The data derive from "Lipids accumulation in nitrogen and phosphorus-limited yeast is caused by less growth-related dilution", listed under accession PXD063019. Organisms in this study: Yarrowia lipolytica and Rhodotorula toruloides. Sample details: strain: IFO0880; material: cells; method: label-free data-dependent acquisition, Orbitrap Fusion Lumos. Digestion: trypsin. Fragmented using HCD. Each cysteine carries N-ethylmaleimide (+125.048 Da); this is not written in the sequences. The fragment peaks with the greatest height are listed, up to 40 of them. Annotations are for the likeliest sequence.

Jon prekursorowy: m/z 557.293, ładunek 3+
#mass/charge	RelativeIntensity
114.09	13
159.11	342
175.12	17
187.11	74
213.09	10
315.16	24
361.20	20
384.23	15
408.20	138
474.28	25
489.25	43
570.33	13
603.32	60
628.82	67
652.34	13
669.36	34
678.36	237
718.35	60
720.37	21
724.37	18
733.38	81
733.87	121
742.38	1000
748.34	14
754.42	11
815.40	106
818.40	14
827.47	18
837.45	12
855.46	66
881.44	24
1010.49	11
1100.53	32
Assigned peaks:
- y1 +R, 175.12
- y2 +W, 361.20
- y3 +I, 474.28
- y4 +E, 603.32
- y5 +D, 718.35
- y6 +P, 815.40
- y6(2+), 408.20
- y9 +PST, 1100.53
- y10(2+) +R, 628.82
- y11(2+) +V, 678.36
- y12(2+) +Q, 742.38
- b2 +SV, 187.11
- b3 +Q, 315.16
- b5 +VR, 570.33
- b7 +PS, 754.42
- b8 +T, 855.46
- y12-18(2+), 733.38
- y12-17(2+), 733.87
- b8-18, 837.45
- a2, 159.11
- a8, 827.47
- internal PD, 213.09
- internal QVR, 384.23
Suggested sequence: SVQVRPSTPDEIWR (confidence 99%)
PTMs: none; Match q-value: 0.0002; Observed mass: 1668.857 Da; Residues the ladder does not order: S1-V2, P6-S7